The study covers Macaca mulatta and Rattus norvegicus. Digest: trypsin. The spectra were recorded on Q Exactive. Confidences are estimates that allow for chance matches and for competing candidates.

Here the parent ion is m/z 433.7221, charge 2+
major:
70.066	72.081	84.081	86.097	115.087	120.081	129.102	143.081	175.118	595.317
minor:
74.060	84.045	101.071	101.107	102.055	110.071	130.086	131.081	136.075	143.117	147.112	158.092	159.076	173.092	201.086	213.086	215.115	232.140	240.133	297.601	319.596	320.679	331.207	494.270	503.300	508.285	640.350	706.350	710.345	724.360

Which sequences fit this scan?
AAETYGVR
Reliability: 99%

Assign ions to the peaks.
175.118 = y1 | 331.207 = y3 | 494.270 = y4 | 595.317 = y5 | 724.360 = y6 | 143.081 = b2 | 158.092 = y1-NH3 | 706.350 = y6-H2O | 115.087 = a2 | 72.081 = imm V | 74.060 = imm T | 84.045 = imm E-H2O | 102.055 = imm E | 136.075 = imm Y

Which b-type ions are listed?
b2.

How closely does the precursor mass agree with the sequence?
Theoretical m/z = 433.7220, thus error = +0.3 ppm.

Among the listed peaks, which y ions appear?
y1, y3, y4, y5 and y6.